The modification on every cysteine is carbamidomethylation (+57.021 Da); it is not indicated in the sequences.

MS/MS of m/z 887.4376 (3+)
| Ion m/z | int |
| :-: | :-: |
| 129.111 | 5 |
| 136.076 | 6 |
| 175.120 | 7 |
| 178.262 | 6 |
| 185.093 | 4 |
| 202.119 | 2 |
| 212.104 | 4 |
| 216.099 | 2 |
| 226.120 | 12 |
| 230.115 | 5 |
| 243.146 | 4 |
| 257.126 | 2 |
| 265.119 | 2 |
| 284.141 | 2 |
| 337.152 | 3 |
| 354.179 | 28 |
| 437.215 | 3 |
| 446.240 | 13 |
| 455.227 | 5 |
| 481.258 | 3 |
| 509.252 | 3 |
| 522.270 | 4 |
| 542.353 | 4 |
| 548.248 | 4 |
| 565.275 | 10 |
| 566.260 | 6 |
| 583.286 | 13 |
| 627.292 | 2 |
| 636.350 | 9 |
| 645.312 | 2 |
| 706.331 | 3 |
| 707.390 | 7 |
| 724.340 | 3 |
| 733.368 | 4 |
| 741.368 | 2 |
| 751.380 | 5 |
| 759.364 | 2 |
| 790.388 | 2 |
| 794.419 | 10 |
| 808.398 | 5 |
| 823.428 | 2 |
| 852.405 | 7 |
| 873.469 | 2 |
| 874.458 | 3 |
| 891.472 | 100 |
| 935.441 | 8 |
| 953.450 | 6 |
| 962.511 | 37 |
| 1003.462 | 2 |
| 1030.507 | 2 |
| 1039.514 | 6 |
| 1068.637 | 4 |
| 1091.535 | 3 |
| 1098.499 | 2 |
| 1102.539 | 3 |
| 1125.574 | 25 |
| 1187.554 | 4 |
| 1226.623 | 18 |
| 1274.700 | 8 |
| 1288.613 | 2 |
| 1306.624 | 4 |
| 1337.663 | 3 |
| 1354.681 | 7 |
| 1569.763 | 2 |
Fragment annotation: 175.120 y1 +R; 636.350 y6; 707.390 y7 +A; 794.419 y8 +S; 891.472 y9 +P; 446.240 y9^2; 962.511 y10 +A; 1125.574 y11 +Y; 1226.623 y12 +T; 1354.681 y13 +Q; 1569.763 y15 +SQ; 1039.514 y20^2; 230.115 b2 +QT; 455.227 b4 +PQ; 583.286 b5 +Q; 751.380 b7 +PA; 808.398 b8 +G; 1091.535 b10 +PW; 1306.624 b12 +SQ; 873.469 y9-18; 1337.663 y13-17; 1030.507 y20-18^2; 212.104 b2-18; 437.215 b4-18; 565.275 b5-18; 566.260 b5-17; 733.368 b7-18; 790.388 b8-18; 1288.613 b12-18; 202.119 a2; 185.093 PS internal; 216.099 SQ internal; 226.120 PQ internal; 257.126 QQ internal; 265.119 TY internal; 284.141 PW internal; 354.179 PQQ internal; 509.252 PAGPW internal; 522.270 PQQPA internal; 627.292 PWSQQ internal; 136.076 imm Y
Peptide call: QTPQQPAGPWSQQTYAPSAGGSFLR, very high
Chemical formula: C118H174N34O37 | Intensity explained: 81% | Bond coverage: 15 of 24 | Species: Rhizobium etli | Observed mass: 2659.291 Da | Stretches of unproven order: Q1-T2, P3-Q4, P6-A7, P9-W10, S11-Q12, G20-L24

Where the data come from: Species: Rhizobium etli CFN 42. Sample details: strain: CFN42; material: bacteroids from root nodules; setting: symbiosis with Phaseolus vulgaris; time: 18 days post-inoculation. Enzymatic digestion was performed using trypsin. Spectra were recorded on LTQ using HCD fragmentation.